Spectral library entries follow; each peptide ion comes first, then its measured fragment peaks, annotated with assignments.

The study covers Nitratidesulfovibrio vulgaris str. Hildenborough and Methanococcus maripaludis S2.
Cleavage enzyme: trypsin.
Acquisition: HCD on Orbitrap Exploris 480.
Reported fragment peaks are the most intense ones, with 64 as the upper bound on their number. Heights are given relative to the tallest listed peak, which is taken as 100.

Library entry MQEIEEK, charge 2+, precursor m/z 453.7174
  102.056 <4> "E immonium"
  104.053 <100> "M immonium"
  110.072 <5>
  120.081 <20>
  129.103 <14> "y1-H2O"
  130.087 <7> "y1-NH3"
  137.035 <9>
  143.119 <4>
  147.113 <13> "y1"
  149.075 <29>
  175.120 <13>
  221.130 <4>
  231.115 <4>
  240.135 <4>
  241.082 <4>
  243.081 <10> "b2-NH3"
  243.134 <5> "internal-EI"
  256.110 <4>
  258.112 <4>
  258.147 <17> "y2-H2O"
  259.090 <4>
  260.107 <18> "b2"
  276.157 <25> "y2"
  284.105 <5>
  326.175 <4>
  330.148 <5>
  333.190 <16>
  351.706 <6>
  352.206 <12>
  354.169 <9> "internal-EIE-H2O"
  367.142 <5>
  368.195 <6>
  372.177 <4> "internal-EIE"
  379.191 <15> "y6-H2O(2+)"
  384.167 <3>
  387.188 <29> "y3-H2O"
  389.151 <11> "b3"
  405.200 <17> "y3"
  429.714 <4>
  434.237 <25>
  436.200 <16>
  436.693 <8>
  444.736 <8>
  487.267 <3>
  505.274 <22>
  518.283 <22> "y4"
  519.302 <4>
  588.320 <5>
  605.349 <6>
  606.329 <33>
  615.321 <4>
  629.317 <17> "y5-H2O"
  644.344 <5>
  647.327 <65> "y5"
  671.369 <4>
  679.314 <4>
  703.394 <10>
  735.383 <5>
  749.396 <4>
  753.398 <11>
  757.371 <9> "y6-H2O"
  758.361 <54> "y6-NH3"
  775.387 <39> "y6"
  812.366 <4>
Reliability: probable, 95%
Alternatives: MGAEIEEK, outside chance, 5%

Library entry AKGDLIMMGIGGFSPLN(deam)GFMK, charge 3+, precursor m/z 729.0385
  104.053 <6> "M immonium"
  120.081 <13> "F immonium"
  129.103 <11> "y1-H2O"
  130.087 <5> "y1-NH3"
  143.119 <100>
  147.113 <11> "y1"
  159.114 <14>
  171.114 <31>
  187.109 <6>
  228.136 <3> "internal-GIG"
  242.151 <5>
  271.178 <8>
  275.210 <8>
  294.183 <9>
  299.173 <8>
  341.147 <3>
  384.261 <5>
  390.237 <3>
  404.209 <9> "y7(2+)"
  412.257 <3>
  425.224 <11> "y3"
  447.726 <4> "y8(2+)"
  482.243 <6> "y4"
  524.293 <3>
  597.267 <13> "y5"
  598.357 <4> "b6"
  615.348 <15>
  625.342 <8>
  710.356 <5> "y6"
  716.394 <5>
  717.377 <3>
  740.372 <5>
  752.373 <3>
  752.879 <4>
  778.058 <3>
  807.412 <25> "y7"
  809.913 <6>
  827.401 <22>
  831.434 <3>
  845.422 <6>
  852.448 <3>
  853.448 <4>
  860.442 <3> "b8"
  866.439 <5>
  866.951 <4>
  872.448 <4>
  887.960 <4>
  891.131 <5>
  894.445 <14> "y8"
  901.965 <10>
  914.807 <14>
  917.462 <12> "b9"
  940.485 <40>
  958.511 <3>
  1030.564 <6>
  1053.570 <11>
  1098.523 <5>
  1124.602 <9>
  1138.540 <7>
  1144.591 <6> "b12"
  1155.557 <11> "y11"
  1166.087 <8>
  1222.628 <3>
  1223.108 <4>
Reliability: secure, 98%